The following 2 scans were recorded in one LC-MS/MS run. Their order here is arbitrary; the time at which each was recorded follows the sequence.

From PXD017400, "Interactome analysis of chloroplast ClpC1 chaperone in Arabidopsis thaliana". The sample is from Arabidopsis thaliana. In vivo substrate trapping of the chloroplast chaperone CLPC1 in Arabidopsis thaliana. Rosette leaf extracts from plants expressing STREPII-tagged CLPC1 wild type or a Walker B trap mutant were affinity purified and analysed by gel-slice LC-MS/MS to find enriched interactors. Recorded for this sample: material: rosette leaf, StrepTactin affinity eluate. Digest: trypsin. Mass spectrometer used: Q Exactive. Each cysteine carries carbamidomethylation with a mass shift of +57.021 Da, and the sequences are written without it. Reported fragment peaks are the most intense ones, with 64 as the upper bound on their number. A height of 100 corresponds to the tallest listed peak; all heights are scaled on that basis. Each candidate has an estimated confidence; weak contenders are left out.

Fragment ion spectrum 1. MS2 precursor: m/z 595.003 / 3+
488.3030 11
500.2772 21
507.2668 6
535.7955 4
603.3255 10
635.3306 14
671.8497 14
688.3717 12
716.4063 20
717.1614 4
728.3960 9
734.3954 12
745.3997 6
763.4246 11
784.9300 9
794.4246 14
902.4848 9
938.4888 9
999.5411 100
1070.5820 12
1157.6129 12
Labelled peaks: 488.3030 (y(4)) | 500.2772 (y(8)++) | 535.7955 (y(9)++) | 603.3255 (y(5)) | 671.8497 (y(12)++) | 716.4063 (y(6)) | 728.3960 (y(13)++) | 784.9300 (y(14)++) | 902.4848 (y(7)) | 999.5411 (y(8)) | 1070.5820 (y(9)) | 1157.6129 (y(10))
Suggested sequence: TIILANSAPWIN[Deamidated]GKQR
P(correct): 98%
Elution time: 30.7 minutes

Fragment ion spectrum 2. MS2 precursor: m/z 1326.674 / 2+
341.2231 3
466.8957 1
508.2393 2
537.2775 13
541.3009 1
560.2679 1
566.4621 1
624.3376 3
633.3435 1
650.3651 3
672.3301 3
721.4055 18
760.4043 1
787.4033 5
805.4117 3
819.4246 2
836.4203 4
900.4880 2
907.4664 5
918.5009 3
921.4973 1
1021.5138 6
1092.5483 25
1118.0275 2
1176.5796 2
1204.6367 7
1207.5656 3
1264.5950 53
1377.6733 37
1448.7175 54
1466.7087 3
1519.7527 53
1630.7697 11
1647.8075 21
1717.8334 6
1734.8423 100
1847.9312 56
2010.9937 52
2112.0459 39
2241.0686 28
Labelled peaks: 341.2231 (b(3)) | 537.2775 (y(5)) | 541.3009 (b(5)) | 624.3376 (b(6)-H2O) | 633.3435 (y(6)-NH3) | 650.3651 (y(6)) | 721.4055 (y(7)) | 787.4033 (b(7)-H2O) | 805.4117 (b(7)) | 836.4203 (y(8)) | 900.4880 (b(8)-H2O) | 907.4664 (y(9)) | 918.5009 (b(8)) | 1021.5138 (y(10)) | 1092.5483 (y(11)) | 1204.6367 (b(11)) | 1207.5656 (y(12)) | 1264.5950 (y(13)) | 1377.6733 (y(14)) | 1448.7175 (y(15)) | 1519.7527 (y(16)) | 1630.7697 (y(17)-NH3) | 1647.8075 (y(17)) | 1717.8334 (y(18)-NH3) | 1734.8423 (y(18)) | 1847.9312 (y(19)) | 2010.9937 (y(20)) | 2112.0459 (y(21)) | 2241.0686 (y(22))
Suggested sequence: VQLAETYLSQAALGDANADAIGRGTF
P(correct): 99%
Elution time: 41.3 minutes